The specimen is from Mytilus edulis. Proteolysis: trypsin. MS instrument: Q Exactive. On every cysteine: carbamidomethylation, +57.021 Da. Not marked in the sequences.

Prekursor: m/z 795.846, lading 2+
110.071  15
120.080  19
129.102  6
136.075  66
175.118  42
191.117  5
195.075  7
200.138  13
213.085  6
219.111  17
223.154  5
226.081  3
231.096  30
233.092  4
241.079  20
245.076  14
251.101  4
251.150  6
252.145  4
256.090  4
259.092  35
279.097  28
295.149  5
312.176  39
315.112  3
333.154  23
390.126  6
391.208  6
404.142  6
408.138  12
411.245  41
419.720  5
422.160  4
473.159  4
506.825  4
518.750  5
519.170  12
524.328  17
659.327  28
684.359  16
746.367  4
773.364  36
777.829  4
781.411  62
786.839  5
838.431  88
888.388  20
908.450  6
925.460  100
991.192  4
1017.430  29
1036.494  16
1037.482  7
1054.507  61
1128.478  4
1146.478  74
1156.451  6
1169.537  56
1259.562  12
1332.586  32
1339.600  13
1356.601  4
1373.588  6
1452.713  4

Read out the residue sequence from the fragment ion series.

Since the precursor at m/z 795.846 has charge 2+, its neutral mass is 1589.677 Da.

y ions: C-terminus first, starting mass water plus a proton (19.018):
y1 175.118: +156.100 = R
y2 312.176: +137.058 = H
y3 411.245: +99.069 = V
y4 524.328: +113.083 = L/I
y5 684.359: +160.031 = C(+57.02)
y6 781.411: +97.052 = P
y7 838.431: +57.020 = G
y8 925.460: +87.029 = S
y9 1054.507: +129.047 = E
y10 1169.537: +115.030 = D
y11 1332.586: +163.049 = Y
From the end of the y ladder to the whole peptide (MH+): 258.10 = tentatively E + E

Together the steps give (258.10 Da)YDESGPCLVHR, with each open stretch written as its mass. I and L are not distinguished.

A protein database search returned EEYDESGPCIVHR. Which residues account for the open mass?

258.10 = EE (calculated 258.085)
The peptide's calculated mass is 1589.678 Da.

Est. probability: 99%
Peak labels: 110.071 -> Imm-H, 136.075 -> Imm-Y, 175.118 -> y1, 231.096 -> a2, 241.079 -> b2-H2O, 245.076 -> DE internal, 251.101 -> YD-CO internal, 259.092 -> b2, 279.097 -> YD internal, 295.149 -> y2-NH3, 312.176 -> y2, 315.112 -> GPC internal, 390.126 -> EYD-H2O internal, 391.208 -> y6++, 404.142 -> b3-H2O, 408.138 -> EYD internal, 411.245 -> y3, 419.720 -> y7++, 518.750 -> y9-H2O++, 519.170 -> b4-H2O, 524.328 -> y4, 684.359 -> y5, 781.411 -> y6, 786.839 -> parent-H2O++, 838.431 -> y7, 925.460 -> y8, 1036.494 -> y9-H2O, 1037.482 -> y9-NH3, 1054.507 -> y9, 1169.537 -> y10, 1332.586 -> y11